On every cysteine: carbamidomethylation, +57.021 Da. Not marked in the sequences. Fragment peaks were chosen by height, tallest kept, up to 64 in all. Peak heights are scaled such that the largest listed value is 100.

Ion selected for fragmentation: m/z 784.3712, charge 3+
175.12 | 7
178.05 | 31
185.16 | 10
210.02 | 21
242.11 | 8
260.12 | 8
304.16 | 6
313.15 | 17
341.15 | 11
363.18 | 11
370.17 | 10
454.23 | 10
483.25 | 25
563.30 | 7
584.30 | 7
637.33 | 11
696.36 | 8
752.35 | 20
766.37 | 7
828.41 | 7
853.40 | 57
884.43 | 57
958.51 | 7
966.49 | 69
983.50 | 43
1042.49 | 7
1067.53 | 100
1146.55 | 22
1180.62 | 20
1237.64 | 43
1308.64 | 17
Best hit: EQTIANGDVNYYVGTYSITDK
Reliability: 0.90
PTMs: none | Formula: C103H155N25O38 | Share of listed intensity explained: 38% | Bonds covered: 6 of 20 | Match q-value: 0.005 | Protein: ABC transporter substrate-binding protein (RAM_12015, A0A9R0NUI9) | Location: 125-145 | Taxon: Amycolatopsis mediterranei | Measured neutral mass: 2350.092 Da | Order taken from the database: E1-N10, G14-Y16, S17-I18, T19-K21
Peak annotations: y9-NH3 966.49 | y8 884.43 | y9 983.50 | y9-H2O²⁺ 483.25 | y10 1146.55 | y3 363.18 | b3-H2O 341.15 | b4-H2O 454.23 | y5 563.30 | b10 1042.49
Further peaks fit a co-eluting peptide: TGTAGLTLTDSVFER, 2+, precursor 784.40. Ions: y1 175.12 | b3 260.12 | y2 304.16 | y5 637.33 | y6 752.35 | y7 853.40 | y9 1067.53 | y10 1180.62 | y11 1237.64

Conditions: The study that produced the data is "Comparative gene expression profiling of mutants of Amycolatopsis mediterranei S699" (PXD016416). This sample is of Amycolatopsis mediterranei S699 origin. Sample conditions: material: cells. For digestion, trypsin was used. For these measurements the instrument was Q Exactive.